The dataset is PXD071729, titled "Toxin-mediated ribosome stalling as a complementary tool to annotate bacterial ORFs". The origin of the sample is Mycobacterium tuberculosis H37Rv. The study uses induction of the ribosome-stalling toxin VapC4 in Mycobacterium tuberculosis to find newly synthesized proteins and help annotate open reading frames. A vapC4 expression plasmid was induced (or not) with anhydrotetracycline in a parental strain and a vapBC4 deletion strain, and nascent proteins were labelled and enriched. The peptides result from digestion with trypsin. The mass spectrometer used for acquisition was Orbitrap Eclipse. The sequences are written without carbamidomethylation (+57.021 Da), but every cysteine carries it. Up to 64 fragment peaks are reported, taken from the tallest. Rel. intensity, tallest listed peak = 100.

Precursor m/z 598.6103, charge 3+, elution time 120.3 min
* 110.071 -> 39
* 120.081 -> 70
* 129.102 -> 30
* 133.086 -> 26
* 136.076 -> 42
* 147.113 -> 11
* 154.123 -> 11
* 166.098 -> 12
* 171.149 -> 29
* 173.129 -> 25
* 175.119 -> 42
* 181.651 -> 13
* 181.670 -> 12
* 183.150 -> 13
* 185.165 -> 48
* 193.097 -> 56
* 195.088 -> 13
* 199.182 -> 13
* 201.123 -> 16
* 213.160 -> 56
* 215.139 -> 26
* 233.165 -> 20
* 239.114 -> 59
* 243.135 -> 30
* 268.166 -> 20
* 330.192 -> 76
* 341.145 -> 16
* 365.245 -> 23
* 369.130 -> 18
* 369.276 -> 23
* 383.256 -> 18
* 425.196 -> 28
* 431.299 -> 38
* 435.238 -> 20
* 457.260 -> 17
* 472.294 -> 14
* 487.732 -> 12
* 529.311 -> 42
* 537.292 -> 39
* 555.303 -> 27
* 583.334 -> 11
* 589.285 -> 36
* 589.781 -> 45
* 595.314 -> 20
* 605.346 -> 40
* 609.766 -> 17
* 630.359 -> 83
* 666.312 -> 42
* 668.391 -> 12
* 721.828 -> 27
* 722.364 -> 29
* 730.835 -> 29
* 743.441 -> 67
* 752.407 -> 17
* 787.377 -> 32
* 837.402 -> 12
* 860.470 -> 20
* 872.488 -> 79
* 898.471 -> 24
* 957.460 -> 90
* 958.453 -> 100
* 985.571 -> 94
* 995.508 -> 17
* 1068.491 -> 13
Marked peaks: a2 193.097; y1 175.119; y11++ 666.312; Y immonium 136.076; H immonium 110.071; y4 537.292; y13++ 787.377; y12++ 730.835; y6 722.364; y12-H2O++ 721.828; y10++ 609.766; y7 837.402; y8++ 487.732
Best hit: GYLELDEHDGQPQHR, very strong, 99%
Modifications: none
Molecular formula: C76H112N24O27
Precursor mass error: -2.1 ppm
Intensity explained: 20%
Bonds covered: 9 of 14
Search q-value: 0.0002
Source protein: Probable redox regulatory protein Rv0495c (Rv0495c, P9WKU5)
Position in protein: 139-153
Species: Mycobacterium tuberculosis
Precursor neutral mass: 1792.809 Da
Residues the ladder does not order: G1-Y2, D6-E7, G10-Q11, P12-H14